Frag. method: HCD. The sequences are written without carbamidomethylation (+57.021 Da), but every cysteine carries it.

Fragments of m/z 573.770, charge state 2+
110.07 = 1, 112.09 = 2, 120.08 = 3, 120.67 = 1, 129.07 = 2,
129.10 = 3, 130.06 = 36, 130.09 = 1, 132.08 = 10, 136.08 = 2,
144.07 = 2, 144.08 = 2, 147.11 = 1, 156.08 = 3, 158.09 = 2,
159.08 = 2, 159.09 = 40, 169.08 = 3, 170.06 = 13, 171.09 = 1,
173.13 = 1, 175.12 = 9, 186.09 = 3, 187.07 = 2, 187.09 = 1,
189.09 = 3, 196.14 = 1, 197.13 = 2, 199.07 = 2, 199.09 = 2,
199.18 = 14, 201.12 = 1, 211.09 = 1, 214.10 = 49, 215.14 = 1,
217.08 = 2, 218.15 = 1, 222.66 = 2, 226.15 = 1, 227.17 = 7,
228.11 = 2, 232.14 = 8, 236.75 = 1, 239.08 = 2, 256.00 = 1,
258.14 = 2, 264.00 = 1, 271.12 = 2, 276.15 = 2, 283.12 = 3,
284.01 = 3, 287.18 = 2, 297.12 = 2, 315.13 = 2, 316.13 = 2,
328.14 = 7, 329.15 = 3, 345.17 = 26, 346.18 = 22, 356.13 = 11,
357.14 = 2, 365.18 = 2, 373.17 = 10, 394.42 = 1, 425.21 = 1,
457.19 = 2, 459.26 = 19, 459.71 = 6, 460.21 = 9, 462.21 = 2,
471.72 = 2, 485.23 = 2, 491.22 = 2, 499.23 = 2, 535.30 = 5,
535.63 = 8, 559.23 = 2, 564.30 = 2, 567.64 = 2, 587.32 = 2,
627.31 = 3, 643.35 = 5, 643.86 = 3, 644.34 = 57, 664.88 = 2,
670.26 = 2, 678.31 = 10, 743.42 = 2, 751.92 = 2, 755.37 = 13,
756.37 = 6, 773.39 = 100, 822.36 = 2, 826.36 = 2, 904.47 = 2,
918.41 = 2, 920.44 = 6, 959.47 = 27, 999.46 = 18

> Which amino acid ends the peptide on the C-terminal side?
Residue: arginine (R).

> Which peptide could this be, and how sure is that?
WWEGELNGR (prob. 99%)

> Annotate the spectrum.
175.12 y1 | 232.14 y2 | 346.18 y3 | 459.26 y4 | 373.17 b2 | 559.23 b4 | 158.09 y1-NH3 | 329.15 y3-NH3 | 627.31 y6-H2O | 756.37 y7-H2O | 471.72 y8-H2O++ | 670.26 b5-H2O | 345.17 a2 | 112.09 R-NH3 immonium | 159.09 W immonium

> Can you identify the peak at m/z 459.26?
The ion observed at m/z 459.26 is y4. It represents the last 4 residues (LNGR), charge 1+.

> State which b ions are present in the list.
b2 and b4.